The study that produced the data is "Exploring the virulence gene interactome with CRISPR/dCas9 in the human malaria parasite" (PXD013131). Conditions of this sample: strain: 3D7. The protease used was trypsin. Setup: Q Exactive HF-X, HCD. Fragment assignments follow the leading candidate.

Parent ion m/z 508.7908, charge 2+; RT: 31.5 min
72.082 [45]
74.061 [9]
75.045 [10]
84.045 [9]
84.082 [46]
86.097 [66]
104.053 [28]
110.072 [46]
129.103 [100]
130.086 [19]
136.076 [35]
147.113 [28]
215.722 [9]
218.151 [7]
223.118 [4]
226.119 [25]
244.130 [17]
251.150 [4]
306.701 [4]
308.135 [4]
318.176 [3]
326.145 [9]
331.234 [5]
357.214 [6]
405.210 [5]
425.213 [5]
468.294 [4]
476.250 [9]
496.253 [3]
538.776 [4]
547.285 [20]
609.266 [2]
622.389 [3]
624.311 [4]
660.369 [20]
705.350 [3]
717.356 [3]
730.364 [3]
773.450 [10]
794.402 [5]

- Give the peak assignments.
  y1-H2O+ (129.103) | imm(L/I) (86.097) | imm(K-NH3) (84.082) | imm(V) (72.082) | y1+ (147.113) | b3-H2O+ (226.119) | y6+ (547.285) | y7+ (660.369) | y1-NH3+ (130.086) | b3+ (244.130) | y8+ (773.450) | y5+ (476.250) | b4+ (357.214) | y4+ (405.210) | y3+ (318.176)

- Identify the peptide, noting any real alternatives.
  1. GSVLIAASGNK - 99%
Probable co-eluting peptide: TSHVAQIYGHEDNIHLAK [z=4] - y2+ (218.151) | b3+ (326.145) | y3+ (331.234) | b4+ (425.213) | y4+ (468.294) | b5+ (496.253) | b6+ (624.311)